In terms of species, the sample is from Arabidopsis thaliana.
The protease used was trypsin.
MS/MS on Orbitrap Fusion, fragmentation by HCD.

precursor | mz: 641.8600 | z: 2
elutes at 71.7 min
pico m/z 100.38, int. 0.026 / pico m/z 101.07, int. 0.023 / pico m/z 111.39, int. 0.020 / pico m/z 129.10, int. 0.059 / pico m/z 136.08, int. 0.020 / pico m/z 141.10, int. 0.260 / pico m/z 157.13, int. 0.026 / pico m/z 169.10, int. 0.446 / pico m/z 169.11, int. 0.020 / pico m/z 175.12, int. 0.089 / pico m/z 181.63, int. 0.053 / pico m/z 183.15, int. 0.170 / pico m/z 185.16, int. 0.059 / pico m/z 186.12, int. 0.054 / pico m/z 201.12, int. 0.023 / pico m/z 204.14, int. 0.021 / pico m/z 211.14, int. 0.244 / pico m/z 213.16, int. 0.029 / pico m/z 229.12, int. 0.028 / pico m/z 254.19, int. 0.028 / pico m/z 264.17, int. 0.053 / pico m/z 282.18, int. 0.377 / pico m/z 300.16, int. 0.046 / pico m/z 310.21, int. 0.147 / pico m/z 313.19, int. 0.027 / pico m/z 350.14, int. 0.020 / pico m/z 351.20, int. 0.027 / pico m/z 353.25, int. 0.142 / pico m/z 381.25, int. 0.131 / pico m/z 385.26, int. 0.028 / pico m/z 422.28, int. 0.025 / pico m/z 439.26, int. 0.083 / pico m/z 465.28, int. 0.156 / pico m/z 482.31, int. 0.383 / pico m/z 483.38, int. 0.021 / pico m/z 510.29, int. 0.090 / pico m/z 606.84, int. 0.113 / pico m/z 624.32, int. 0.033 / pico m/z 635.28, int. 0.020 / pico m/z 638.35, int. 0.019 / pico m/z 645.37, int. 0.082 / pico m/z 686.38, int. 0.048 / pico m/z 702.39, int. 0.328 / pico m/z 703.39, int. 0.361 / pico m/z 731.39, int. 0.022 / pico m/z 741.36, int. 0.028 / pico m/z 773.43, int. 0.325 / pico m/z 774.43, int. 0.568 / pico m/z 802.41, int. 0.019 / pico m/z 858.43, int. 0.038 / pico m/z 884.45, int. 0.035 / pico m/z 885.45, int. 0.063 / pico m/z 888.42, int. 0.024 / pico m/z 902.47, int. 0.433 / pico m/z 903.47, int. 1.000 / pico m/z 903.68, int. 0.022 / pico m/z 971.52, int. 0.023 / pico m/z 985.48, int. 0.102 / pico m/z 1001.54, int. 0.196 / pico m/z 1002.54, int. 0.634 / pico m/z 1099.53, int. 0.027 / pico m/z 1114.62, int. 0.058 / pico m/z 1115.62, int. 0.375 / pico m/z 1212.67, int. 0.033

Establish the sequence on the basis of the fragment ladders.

The precursor's neutral mass is 1281.705 Da, given m/z 641.8600 and charge 2+.

Reading the y ions from the C-terminus, with water plus a proton (19.018) as the start:
y1 175.12: +156.10 = R
y3 385.26: +210.14 = maybe L/I + P; order not shown
y4 482.31: +97.05 = P
y5 645.37: +163.06 = Y
y6 702.39: +57.02 = G
y7 773.43: +71.04 = A
y8 902.47: +129.04 = E
y9 1001.54: +99.07 = V
y10 1114.62: +113.08 = L/I
Delta (MH+ - last y): 168.09 = maybe A + P; order not shown

b-ion ladder, read starting at the N-terminus, from a single proton (1.007):
b2 169.10: +168.09 = maybe A + P; order not shown
b3 282.18: +113.08 = L/I
b4 381.25: +99.07 = V
b5 510.29: +129.04 = E
b? 638.35: +128.06 = maybe Q, or A + G; order not shown

Together the steps give [gap 168.09]LVEAGYP[gap 210.14]R, with each open stretch written as its mass. L stands for leucine or isoleucine, which have the same mass.

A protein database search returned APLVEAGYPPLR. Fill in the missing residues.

Gap 168.09 -> AP (168.090)
Gap 210.14 -> PL (210.137)
Its calculated mass is 1281.708 Da, and the precursor gives 1281.705.

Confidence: high
Fragment annotation: 136.08 [immonium Y]; 141.10 [a2]; 169.10 [b2]; 175.12 [y1]; 183.15 [internal PL-CO]; 185.16 [internal LV-CO]; 201.12 [internal VE-CO]; 211.14 [internal PL]; 213.16 [internal LV]; 229.12 [internal VE]; 254.19 [a3]; 264.17 [b3-H2O]; 282.18 [b3]; 310.21 [internal PLV]; 353.25 [a4]; 381.25 [b4]; 385.26 [y3]; 439.26 [internal PLVE]; 465.28 [y4-NH3]; 482.31 [y4]; 510.29 [b5]; 638.35 [b7]; 645.37 [y5]; 702.39 [y6]; 773.43 [y7]; 885.45 [y8-NH3]; 902.47 [y8]; 1001.54 [y9]; 1114.62 [y10]